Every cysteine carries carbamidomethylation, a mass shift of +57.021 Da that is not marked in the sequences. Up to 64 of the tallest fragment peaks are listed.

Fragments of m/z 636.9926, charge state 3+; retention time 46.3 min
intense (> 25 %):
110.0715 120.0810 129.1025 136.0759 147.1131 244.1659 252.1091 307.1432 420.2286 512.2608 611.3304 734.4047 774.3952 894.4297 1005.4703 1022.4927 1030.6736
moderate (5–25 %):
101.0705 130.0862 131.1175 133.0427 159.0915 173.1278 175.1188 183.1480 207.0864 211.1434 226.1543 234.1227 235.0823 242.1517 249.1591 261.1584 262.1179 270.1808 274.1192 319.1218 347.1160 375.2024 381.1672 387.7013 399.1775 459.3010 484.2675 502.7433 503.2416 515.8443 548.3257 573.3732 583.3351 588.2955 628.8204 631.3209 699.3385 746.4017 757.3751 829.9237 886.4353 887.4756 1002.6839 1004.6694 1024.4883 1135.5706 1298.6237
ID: HNFLVYLQCWKLCK, high
Mods: only the fixed ones
Chemical formula: C89H133N23O20S2
Calculated mass: 1907.9539 Da
Share of listed intensity explained: 78%
Backbone bonds with an ion: 12 of 13
Precursor neutral mass: 1907.956 Da
Residues whose order the peaks leave open: H1-N2
Peaks accounted for:
101.0705  immonium Q
110.0715  immonium H
120.0810  immonium F
129.1025  y1-H2O
130.0862  y1-NH3
133.0427  immonium C(cam)
136.0759  immonium Y
147.1131  y1
159.0915  immonium W
234.1227  NF-CO internal
235.0823  b2-NH3
242.1517  LQ internal
252.1091  b2
261.1584  FL internal
262.1179  NF internal
307.1432  y2
319.1218  CW-CO internal
347.1160  CW internal
375.2024  NFL internal
381.1672  b3-H2O
387.7013  b6++
399.1775  b3
420.2286  y3
484.2675  a4
503.2416  y7-NH3++
512.2608  b4
548.3257  y4
583.3351  a5
588.2955  b9++
611.3304  b5
631.3209  parent-NH3+++
734.4047  y5
746.4017  a6
757.3751  b6-NH3
774.3952  b6
887.4756  b7
894.4297  y6
1005.4703  y7-NH3
1022.4927  y7
1135.5706  y8
1298.6237  y9

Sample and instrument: Sample conditions: run type: standard. Fragmentation method: HCD. Sample: chemically synthesised peptides.